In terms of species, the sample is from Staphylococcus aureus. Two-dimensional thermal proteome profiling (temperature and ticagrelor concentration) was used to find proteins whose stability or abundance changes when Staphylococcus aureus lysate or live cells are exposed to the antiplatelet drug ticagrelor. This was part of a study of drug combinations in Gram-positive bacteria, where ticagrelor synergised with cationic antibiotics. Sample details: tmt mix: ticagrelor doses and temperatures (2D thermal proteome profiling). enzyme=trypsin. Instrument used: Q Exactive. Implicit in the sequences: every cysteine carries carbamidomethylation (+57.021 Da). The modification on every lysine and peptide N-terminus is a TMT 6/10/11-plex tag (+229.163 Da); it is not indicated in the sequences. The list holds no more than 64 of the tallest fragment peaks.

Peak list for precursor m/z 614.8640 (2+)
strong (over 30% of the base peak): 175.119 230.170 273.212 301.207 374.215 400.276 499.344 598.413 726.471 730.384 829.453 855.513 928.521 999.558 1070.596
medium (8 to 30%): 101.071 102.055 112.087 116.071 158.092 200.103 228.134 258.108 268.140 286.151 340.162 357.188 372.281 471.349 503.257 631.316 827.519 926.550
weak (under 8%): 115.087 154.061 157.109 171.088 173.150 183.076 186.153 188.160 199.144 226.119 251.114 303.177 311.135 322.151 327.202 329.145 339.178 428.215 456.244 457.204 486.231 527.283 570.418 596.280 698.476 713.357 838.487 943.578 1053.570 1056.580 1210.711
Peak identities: 175.119 [y1 +R] | 303.177 [y2 +Q] | 374.215 [y3 +A] | 503.257 [y4 +E] | 631.316 [y5 +Q] | 730.384 [y6 +V] | 829.453 [y7 +V] | 928.521 [y8 +V] | 301.207 [b1 +A] | 400.276 [b2 +V] | 499.344 [b3 +V] | 598.413 [b4 +V] | 726.471 [b5 +Q] | 855.513 [b6 +E] | 926.550 [b7 +A] | 157.109 [y1-H2O] | 158.092 [y1-NH3] | 286.151 [y2-NH3] | 357.188 [y3-NH3] | 486.231 [y4-NH3] | 713.357 [y6-NH3] | 838.487 [b6-NH3] | 273.212 [a1] | 372.281 [a2] | 471.349 [a3] | 570.418 [a4] | 698.476 [a5] | 827.519 [a6] | 199.144 [internal-VV] | 200.103 [internal-AQ] | 228.134 [internal-VQ] | 258.108 [internal-QE] | 311.135 [internal-QEA-H2O] | 327.202 [internal-VVQ] | 329.145 [internal-QEA] | 428.215 [internal-VQEA] | 456.244 [internal-VVQE] | 457.204 [internal-QEAQ] | 101.071 [immonium Q] | 102.055 [immonium E] | 112.087 [immonium R-NH3] | 230.170 [intact tag]
Top candidate: AVVVQEAQR
ID confidence: 99%
Other possibilities: none
Modifications: only the fixed ones
Formula: C50[13C]4H94N15[15N]O16
Monoisotopic mass: 1227.7138 Da
Error: -0.3 ppm
Intensity explained: 84%
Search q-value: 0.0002
Measured neutral mass: 1227.713 Da
Residues the ladder does not order: none